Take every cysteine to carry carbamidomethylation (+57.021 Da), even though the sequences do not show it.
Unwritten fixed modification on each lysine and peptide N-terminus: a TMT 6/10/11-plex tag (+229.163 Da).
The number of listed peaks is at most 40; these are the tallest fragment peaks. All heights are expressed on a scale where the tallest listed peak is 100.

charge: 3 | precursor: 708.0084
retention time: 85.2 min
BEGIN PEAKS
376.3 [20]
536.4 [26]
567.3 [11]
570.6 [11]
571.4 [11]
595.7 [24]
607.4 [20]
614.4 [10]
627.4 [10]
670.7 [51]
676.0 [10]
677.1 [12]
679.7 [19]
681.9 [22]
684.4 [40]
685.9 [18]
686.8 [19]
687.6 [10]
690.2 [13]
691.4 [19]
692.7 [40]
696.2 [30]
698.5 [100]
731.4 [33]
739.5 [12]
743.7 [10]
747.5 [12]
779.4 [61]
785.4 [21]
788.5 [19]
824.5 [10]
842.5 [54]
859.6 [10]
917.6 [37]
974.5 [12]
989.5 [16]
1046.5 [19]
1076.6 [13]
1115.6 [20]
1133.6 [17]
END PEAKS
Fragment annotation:
627.4,y5
684.4,y6
785.4,y7
842.5,y8
989.5,y9
1076.6,y10
571.4,b3
731.4,b4
788.5,b5
1046.5,b7
1133.6,b8
567.3,b8^2
974.5,b16^2
1115.6,b8-H2O
739.5,b12-H2O^2
917.6,b6 or b15^2
First choice: LS[Formyl]LCGEESFGTGSDHIR
Conf.: 85%
Modifications: formylation on S2 | Calculated mass: 2121.0000 Da | Mass error: +1.6 ppm | Explained intensity: 38% | Bond coverage: 10 of 16 | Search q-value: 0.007 | Protein match: Phosphoglucomutase-1 (PGM1, P36871) | Precursor neutral mass: 2121.003 Da

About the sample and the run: Sample source (organism): Homo sapiens. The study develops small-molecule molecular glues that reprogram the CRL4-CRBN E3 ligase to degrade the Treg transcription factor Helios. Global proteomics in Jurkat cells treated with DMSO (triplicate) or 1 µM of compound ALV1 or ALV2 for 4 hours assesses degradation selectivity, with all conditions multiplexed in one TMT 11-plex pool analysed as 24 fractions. Sample conditions: run type: fraction series; strain: Jurkat; material: cells; health: T-cell acute lymphoblastic leukemia cell line; time: 4 hours; tmt channels: vehicle (DMSO) x3, ALV1 1 µM, ALV2 1 µM; fraction: 23. Protein cleavage by trypsin. The fragmentation method was CID, and the measurements were made on Orbitrap Fusion Lumos. Fragment m/z values are accurate only to about 0.5.